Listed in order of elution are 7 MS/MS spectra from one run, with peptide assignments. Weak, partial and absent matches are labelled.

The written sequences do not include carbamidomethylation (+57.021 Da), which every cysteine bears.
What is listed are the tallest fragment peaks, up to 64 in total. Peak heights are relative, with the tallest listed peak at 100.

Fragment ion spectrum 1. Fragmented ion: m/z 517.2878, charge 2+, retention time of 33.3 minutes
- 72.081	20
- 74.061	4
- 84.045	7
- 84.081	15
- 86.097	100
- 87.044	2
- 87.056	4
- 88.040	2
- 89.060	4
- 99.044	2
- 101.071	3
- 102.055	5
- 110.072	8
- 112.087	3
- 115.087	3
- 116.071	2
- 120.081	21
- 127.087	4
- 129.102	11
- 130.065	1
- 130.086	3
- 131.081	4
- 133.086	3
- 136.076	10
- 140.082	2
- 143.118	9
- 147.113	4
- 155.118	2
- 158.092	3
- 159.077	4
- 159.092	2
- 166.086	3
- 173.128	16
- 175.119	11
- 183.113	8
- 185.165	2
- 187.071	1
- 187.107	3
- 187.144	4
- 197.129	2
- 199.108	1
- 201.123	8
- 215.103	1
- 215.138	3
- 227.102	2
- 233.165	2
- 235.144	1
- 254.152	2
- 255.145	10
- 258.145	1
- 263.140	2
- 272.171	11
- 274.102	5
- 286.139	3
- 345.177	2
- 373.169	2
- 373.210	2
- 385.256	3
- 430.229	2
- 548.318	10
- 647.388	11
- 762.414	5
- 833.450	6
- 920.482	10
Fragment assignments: L/I immonium at 86.097; V immonium at 72.081; a2 at 173.128; y5 at 647.388; y2 at 272.171; y1 at 175.119; y2-NH3 at 255.145; Y immonium at 136.076; y8 at 920.482; y4 at 548.318; b2 at 201.123; b2-H2O at 183.113; y7 at 833.450; internal SAD at 274.102; internal SA-CO at 131.081; internal SA at 159.077; y3 at 385.256; R-NH3 immonium at 112.087; internal ADV at 286.139; internal DV-CO at 187.107; y1-NH3 at 158.092; D immonium at 88.040; internal SADV at 373.169; internal VY at 263.140; b3-H2O at 254.152; internal VY-CO at 235.144; internal AD at 187.071; internal DV at 215.103
Putative peptide: ISADVYIPR
Match probability: 99%
Modifications: none
Mass error: +0.6 ppm
Bonds covered: 7 of 8

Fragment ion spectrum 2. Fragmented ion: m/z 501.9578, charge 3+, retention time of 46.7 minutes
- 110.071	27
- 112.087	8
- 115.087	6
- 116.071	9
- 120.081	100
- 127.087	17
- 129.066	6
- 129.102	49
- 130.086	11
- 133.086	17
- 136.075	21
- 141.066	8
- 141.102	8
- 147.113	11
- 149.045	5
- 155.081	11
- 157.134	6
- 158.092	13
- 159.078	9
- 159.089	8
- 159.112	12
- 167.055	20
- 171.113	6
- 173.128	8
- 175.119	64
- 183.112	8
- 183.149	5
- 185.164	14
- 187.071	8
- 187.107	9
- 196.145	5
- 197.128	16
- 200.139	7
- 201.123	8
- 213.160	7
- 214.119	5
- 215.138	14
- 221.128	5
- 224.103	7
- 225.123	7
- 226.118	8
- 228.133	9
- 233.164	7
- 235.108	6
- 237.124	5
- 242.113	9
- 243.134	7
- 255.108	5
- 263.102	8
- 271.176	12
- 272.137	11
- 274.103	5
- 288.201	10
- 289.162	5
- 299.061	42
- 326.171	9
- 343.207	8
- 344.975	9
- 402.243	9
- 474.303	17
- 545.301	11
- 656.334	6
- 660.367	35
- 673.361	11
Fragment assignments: F immonium at 120.081; y1 at 175.119; b6 at 660.367; y4 at 474.303; y1-NH3 at 158.092; y2-NH3 at 271.176; y2 at 288.201; internal VGA at 228.133; R-NH3 immonium at 112.087; internal GES at 274.103
Putative peptide: LKDFVGAIGESVIR
Match probability: 90%
Modifications: none
Mass error: +3.9 ppm
Bonds covered: 4 of 13

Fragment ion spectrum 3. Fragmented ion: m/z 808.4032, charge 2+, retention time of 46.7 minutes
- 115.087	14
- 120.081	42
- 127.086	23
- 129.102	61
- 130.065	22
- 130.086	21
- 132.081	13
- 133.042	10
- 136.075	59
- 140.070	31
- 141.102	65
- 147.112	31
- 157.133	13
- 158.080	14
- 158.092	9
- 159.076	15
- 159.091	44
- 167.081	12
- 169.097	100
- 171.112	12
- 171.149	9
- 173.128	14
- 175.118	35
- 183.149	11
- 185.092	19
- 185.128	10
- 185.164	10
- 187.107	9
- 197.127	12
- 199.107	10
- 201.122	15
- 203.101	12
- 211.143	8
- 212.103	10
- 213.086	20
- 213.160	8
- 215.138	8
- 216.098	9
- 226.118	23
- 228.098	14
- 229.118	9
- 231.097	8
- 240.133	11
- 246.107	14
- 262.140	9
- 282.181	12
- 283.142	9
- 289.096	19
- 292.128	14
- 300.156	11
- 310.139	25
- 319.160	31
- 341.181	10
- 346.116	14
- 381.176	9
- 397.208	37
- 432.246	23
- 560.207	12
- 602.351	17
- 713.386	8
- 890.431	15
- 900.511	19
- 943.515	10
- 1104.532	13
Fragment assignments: y1-H2O at 129.102; internal PAID at 397.208; y3 at 319.160; y1 at 147.112; b3-H2O at 310.139; y4 at 432.246; y1-NH3 at 130.086; b2-H2O at 213.086; y6 at 602.351; y8 at 890.431; internal CQG at 346.116; y10 at 1104.532; internal PAI at 282.181; a2 at 203.101; a3 at 300.156; C(cam) immonium at 133.042; y2 at 262.140; b4-H2O at 381.176; y7-NH3 at 713.386; b2 at 231.097
Putative peptide: ETPAIDVCQGLLGDK
Match probability: 99%
Modifications: only the fixed ones
Mass error: -0.3 ppm
Bonds covered: 8 of 14

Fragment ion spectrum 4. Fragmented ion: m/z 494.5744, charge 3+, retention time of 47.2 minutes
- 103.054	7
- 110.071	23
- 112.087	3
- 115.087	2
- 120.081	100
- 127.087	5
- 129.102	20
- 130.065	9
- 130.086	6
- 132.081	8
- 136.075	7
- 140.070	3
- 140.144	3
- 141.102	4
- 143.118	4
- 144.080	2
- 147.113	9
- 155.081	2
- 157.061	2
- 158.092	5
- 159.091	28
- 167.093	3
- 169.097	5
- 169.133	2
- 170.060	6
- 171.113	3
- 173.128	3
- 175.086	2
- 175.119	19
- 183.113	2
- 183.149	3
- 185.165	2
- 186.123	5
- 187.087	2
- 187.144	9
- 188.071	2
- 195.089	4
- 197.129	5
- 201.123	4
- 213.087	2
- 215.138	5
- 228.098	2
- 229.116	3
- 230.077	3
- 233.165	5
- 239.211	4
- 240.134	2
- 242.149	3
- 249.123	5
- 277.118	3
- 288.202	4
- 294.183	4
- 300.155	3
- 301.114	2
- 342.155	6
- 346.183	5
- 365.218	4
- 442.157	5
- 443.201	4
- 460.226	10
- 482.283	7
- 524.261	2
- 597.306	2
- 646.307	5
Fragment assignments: F immonium at 120.081; y1-H2O at 129.102; y1 at 147.113; y1-NH3 at 130.086; b4-H2O at 442.157; y2 at 294.183; y3 at 365.218; internal DAI at 300.155; internal NDA at 301.114; b2-H2O at 213.087; y3^2 at 183.113
Putative peptide: ETNDAISSAVEAFK
Match probability: 50%
Alternative assignments: FGHVTFFWNGNR (25%)
Different peptides fit this precursor.

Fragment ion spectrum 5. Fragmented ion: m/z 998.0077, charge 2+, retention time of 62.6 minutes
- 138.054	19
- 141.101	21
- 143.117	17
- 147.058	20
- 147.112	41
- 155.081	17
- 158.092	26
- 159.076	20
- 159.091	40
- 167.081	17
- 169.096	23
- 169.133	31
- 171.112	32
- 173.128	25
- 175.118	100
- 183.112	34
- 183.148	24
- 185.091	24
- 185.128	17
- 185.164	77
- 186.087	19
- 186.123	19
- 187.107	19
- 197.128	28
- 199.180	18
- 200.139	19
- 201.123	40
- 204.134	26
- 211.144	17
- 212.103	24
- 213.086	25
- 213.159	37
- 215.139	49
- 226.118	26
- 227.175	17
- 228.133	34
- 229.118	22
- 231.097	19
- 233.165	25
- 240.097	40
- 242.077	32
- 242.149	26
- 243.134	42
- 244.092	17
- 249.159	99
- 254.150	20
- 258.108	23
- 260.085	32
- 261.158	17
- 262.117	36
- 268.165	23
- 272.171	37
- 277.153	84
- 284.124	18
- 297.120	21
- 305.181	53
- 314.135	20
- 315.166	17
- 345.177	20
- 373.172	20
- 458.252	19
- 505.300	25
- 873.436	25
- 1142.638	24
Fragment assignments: a2 at 249.159; b2 at 277.153; y3 at 305.181; y1 at 147.112; y2 at 204.134; y5 at 505.300; y2-NH3 at 187.107; y2-H2O at 186.123
Putative peptide: YLLEQGLLDGDCLTVTGK
Match probability: 90%
Modifications: only the fixed ones
Mass error: -1.1 ppm
Bonds covered: 5 of 17

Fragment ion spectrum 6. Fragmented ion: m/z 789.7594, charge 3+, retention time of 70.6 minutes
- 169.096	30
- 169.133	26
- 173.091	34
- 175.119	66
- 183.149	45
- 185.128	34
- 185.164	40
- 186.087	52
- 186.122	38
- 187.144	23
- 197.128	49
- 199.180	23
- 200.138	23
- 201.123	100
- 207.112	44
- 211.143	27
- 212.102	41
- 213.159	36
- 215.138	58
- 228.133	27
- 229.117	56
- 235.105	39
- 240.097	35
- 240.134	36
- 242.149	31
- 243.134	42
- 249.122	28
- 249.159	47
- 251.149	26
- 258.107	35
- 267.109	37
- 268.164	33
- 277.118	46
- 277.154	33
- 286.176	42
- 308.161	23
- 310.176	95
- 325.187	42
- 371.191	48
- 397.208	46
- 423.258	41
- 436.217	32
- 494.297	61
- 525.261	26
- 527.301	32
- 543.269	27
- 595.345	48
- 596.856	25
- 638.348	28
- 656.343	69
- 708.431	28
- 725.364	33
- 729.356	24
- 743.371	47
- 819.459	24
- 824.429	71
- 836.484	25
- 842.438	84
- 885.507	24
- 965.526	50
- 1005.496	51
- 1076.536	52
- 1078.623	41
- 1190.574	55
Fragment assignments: y2 at 310.176; b7 at 842.438; b7-H2O at 824.429; b5 at 656.343; y4 at 494.297; b10 at 1190.574; b9 at 1076.536; b8 at 1005.496; y8 at 965.526; y5 at 595.345; internal LEQ at 371.191; b6 at 743.371; a2 at 249.159; internal LTA at 286.176; y9 at 1078.623; y3 at 423.258; b2 at 277.154; internal LTA-H2O at 268.164; b6-H2O at 725.364; b4 at 527.301; y6 at 708.431; y7 at 836.484; y7-NH3 at 819.459
Putative peptide: LYLHESVYANVLEQLTALYK
Match probability: 99%
Modifications: none
Mass error: +1.8 ppm
Bonds covered: 16 of 19

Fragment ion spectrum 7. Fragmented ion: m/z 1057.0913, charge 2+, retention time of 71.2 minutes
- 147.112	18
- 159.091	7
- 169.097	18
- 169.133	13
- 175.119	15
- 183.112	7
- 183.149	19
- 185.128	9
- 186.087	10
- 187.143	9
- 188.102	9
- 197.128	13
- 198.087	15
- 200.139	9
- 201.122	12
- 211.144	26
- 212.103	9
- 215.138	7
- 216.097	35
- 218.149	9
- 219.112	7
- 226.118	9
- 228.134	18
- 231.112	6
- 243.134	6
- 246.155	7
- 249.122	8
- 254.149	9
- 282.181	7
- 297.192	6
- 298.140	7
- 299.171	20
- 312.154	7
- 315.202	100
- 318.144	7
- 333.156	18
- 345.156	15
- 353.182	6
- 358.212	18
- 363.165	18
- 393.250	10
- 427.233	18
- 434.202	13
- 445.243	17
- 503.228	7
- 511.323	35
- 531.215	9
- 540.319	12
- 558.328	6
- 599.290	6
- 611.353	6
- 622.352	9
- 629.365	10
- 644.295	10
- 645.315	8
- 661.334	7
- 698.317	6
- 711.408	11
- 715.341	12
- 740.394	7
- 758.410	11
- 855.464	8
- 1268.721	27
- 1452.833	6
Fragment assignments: y3 at 315.202; y5 at 511.323; b2 at 216.097; y12 at 1268.721; internal LP at 211.144; internal ANL at 299.171; internal LP-CO at 183.149; internal NL at 228.134; b3 at 363.165; y1 at 147.112; internal PLF at 358.212; internal FAN at 333.156; internal PA at 169.097; internal PLFS at 445.243; b3-H2O at 345.156; b2-H2O at 198.087; internal PV at 197.128; b4 at 434.202; internal PV-CO at 169.133; b7-NH3 at 715.341; y2-NH3 at 201.122; y7 at 711.408; internal PLFSIA at 629.365; internal AN at 186.087; internal LA at 185.128; b5-NH3 at 531.215; y6-H2O at 622.352; a2 at 188.102; y2 at 218.149; y2-H2O at 200.139; internal TF at 249.122; internal AEP at 298.140; internal ALP at 282.181; internal FA at 219.112; b6 at 661.334; internal PLFSI at 558.328; y14 at 1452.833; y3-H2O at 297.192; internal TF-H2O at 231.112
Putative peptide: NTFANLALPLFSIAEPVPAK
Match probability: 99%
Modifications: none
Mass error: +2.9 ppm
Bonds covered: 10 of 19

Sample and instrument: The digestion used trypsin. Fragmentation | HCD.